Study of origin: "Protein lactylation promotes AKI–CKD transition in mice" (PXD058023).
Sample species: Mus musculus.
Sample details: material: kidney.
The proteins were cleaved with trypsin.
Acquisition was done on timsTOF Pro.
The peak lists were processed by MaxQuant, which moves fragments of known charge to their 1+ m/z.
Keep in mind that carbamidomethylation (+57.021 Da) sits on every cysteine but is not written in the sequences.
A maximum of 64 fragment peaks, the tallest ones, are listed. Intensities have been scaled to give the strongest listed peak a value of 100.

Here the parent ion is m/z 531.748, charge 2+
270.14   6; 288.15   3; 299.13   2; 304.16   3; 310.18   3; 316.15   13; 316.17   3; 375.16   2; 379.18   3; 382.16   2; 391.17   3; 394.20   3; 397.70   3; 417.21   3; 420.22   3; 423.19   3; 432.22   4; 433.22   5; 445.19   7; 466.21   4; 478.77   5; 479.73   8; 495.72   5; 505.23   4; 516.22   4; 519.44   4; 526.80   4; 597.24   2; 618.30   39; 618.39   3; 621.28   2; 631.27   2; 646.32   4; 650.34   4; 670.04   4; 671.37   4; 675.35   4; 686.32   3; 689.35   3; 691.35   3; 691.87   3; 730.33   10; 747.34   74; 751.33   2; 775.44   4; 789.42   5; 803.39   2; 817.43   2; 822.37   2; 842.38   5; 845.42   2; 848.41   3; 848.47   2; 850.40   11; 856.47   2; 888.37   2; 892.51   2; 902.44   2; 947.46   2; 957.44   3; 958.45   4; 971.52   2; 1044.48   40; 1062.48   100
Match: DK(lac)EWQER
Probability: 0.90
Elemental formula: C45H67N13O17
Theoretical neutral mass: 1061.4778 Da
Intensity explained: 52%
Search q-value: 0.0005
Source protein: Protein NipSnap homolog 3B (Nipsnap3b, Q9CQE1)
Location: 106-112
Precursor neutral mass: 1061.481 Da
Order not shown by the fragments: none
Explained peaks: a2 = 288.15; y2 = 304.16; b2 = 316.15; y3 = 432.22; b3 = 445.19; y4 = 618.30; b4 = 631.27; y5 = 747.34; b6 = 888.37; y6 = 947.46; precursor = 1062.48